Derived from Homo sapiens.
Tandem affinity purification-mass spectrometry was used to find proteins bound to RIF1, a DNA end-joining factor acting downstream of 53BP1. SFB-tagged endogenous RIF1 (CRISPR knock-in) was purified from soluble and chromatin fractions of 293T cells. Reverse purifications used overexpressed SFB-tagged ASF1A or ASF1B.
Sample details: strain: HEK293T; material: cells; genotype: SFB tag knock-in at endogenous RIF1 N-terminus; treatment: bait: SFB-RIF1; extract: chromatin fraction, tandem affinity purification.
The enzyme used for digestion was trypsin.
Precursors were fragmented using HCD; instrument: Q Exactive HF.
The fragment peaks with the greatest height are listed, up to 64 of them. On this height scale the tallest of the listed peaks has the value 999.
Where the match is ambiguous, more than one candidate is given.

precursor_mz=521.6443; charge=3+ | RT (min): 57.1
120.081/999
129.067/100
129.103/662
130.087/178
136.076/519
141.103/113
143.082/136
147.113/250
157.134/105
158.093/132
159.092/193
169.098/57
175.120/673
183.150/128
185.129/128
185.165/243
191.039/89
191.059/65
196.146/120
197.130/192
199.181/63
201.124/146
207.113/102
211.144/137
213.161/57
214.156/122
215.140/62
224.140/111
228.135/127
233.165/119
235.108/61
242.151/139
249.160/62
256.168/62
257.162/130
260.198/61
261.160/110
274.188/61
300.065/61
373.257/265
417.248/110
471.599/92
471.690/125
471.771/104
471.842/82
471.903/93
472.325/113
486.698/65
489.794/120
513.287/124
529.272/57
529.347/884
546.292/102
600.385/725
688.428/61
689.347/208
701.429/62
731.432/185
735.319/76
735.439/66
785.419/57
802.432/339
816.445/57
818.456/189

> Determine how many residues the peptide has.
14 amino acid residues.

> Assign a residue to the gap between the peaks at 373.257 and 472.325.
Subtraction gives 99.068, which matches the residue mass of valine (V) (99.068).

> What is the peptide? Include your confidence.
1) KLKEVFSMAGVVVR 99%

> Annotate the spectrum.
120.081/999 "immonium F"
129.067/100 "?"
129.103/662 "?"
130.087/178 "?"
136.076/519 "?"
141.103/113 "?"
143.082/136 "?"
147.113/250 "?"
157.134/105 "?"
158.093/132 "y_1-NH3"
159.092/193 "?"
169.098/57 "?"
175.120/673 "y_1"
183.150/128 "?"
185.129/128 "?"
185.165/243 "?"
191.039/89 "?"
191.059/65 "?"
196.146/120 "?"
197.130/192 "?"
199.181/63 "?"
201.124/146 "?"
207.113/102 "?"
211.144/137 "?"
213.161/57 "?"
214.156/122 "?"
215.140/62 "?"
224.140/111 "?"
228.135/127 "internal AGV"
233.165/119 "?"
235.108/61 "?"
242.151/139 "?"
249.160/62 "?"
256.168/62 "internal GVV"
257.162/130 "y_2-NH3"
260.198/61 "?"
261.160/110 "?"
274.188/61 "y_2"
300.065/61 "?"
373.257/265 "y_3"
417.248/110 "?"
471.599/92 "?"
471.690/125 "?"
471.771/104 "?"
471.842/82 "?"
471.903/93 "?"
472.325/113 "y_4"
486.698/65 "?"
489.794/120 "?"
513.287/124 "?"
529.272/57 "?"
529.347/884 "y_5"
546.292/102 "?"
600.385/725 "y_6"
688.428/61 "?"
689.347/208 "?"
701.429/62 "?"
731.432/185 "y_7"
735.319/76 "?"
735.439/66 "?"
785.419/57 "?"
802.432/339 "?"
816.445/57 "?"
818.456/189 "y_8"

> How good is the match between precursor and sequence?
Compared with the calculated m/z (521.6411), the error amounts to +6.2 ppm.

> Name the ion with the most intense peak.
Identity of m/z 120.081: immonium F - the immonium ion of phenylalanine.

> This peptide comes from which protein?
Heterogeneous nuclear ribonucleoprotein M (HNRNPM, P52272), residues 219 to 232.

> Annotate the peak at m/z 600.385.
You are looking at y_6 at m/z 600.385, which corresponds to the last 6 residues (AGVVVR), charge 1+.